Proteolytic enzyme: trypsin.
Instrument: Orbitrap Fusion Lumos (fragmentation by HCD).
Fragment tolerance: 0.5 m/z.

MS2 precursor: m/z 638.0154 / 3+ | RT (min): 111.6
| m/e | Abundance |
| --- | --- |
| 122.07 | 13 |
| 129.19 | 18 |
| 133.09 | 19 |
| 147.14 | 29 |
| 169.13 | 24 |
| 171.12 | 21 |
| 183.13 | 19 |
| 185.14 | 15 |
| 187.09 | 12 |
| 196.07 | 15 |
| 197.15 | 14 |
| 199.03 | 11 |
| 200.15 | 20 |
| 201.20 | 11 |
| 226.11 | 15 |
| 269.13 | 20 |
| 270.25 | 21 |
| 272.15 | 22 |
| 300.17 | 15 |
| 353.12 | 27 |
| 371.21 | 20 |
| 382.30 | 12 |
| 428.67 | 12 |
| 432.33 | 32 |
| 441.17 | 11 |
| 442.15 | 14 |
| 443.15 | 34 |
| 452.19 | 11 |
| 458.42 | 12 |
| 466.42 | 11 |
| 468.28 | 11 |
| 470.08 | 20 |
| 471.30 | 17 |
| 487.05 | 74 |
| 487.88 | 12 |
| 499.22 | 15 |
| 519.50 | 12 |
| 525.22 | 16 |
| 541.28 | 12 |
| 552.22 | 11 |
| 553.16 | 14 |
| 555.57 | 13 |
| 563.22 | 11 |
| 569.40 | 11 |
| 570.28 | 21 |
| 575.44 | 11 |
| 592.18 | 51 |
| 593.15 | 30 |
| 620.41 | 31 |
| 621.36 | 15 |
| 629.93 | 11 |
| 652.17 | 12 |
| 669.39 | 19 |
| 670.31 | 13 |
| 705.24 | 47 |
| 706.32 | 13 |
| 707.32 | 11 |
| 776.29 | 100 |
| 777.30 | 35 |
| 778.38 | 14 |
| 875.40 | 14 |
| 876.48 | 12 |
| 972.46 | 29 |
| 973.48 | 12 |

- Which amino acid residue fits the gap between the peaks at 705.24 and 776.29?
  It works out to 71.05, which fits alanine (A) (residue mass 71.04).

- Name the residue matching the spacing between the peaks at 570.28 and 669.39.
  Between the peaks lies a gap of 99.11, matching valine (V), for which the residue mass is 99.07.

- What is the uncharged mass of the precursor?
  The expression (m/z − 1.00728) × 3 evaluates to 1911.024 Da.

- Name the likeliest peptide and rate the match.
  AQSLVAVVGDPVALC(+57.02)SIGR (prob. 0.99)

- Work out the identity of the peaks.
  y4 at 432.33; y5 at 592.18; y6 at 705.24; y7 at 776.29; y8 at 875.40; y9 at 972.46; y9 2+ at 487.05; b2 at 200.15; b5 at 499.22; b6 at 570.28; b7 at 669.39; b11 2+ at 519.50; b3-H2O at 269.13; b6-H2O at 552.22; y6 iso1 at 706.32; y7 iso1 at 777.30; y9 iso1 at 973.48